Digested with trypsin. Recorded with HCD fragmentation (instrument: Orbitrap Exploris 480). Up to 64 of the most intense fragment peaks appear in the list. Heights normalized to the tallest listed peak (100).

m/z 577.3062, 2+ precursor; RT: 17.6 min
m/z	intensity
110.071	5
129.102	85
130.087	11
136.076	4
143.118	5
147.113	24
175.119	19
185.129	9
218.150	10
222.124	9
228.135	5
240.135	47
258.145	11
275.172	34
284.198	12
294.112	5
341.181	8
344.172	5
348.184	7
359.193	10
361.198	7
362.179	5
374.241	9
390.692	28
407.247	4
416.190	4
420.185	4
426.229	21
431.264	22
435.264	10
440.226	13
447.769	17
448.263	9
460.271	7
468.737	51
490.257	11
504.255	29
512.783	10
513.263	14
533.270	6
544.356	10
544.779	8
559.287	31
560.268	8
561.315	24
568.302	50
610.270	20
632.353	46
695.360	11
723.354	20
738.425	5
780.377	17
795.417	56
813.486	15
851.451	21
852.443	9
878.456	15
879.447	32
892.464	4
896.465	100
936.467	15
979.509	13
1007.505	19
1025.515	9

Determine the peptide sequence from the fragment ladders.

The precursor, m/z 577.3062 with charge state 2+, has neutral mass 1152.598 Da.

Reading from the C-terminal end, the y series starts at water plus a proton (19.018):
y1 175.119: +156.101 = R
y2 361.198: +186.079 = W
y3 460.271: +99.073 = V
y4 561.315: +101.044 = T
y5 632.353: +71.038 = A
y6 795.417: +163.064 = Y
y7 896.465: +101.048 = T
Going from the last y ion to the whole peptide (MH+): 257.14 = a gap consistent with E + K, or R + T

b ions in order from the N-terminus, measured from a proton (1.007):
b2 258.145: +257.138 = a gap consistent with E + K, or R + T
b3 359.193: +101.048 = T

These singly charged ions give only part of the sequence: [257.138]TYATVWR.

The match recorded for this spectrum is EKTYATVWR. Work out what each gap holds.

Gap 257.138 -> EK (257.138)
The peptide's calculated mass is 1152.593 Da.

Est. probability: 0.99
Identified fragments: 175.119 y1 | 361.198 y2 | 460.271 y3 | 561.315 y4 | 632.353 y5 | 795.417 y6 | 896.465 y7 | 512.783 y8^2+ | 258.145 b2 | 359.193 b3 | 344.172 y2-NH3 | 878.456 y7-H2O | 440.226 y7-NH3^2+ | 240.135 b2-H2O | 341.181 b3-H2O | 568.302 p-H2O^2+ | 136.076 imm. Y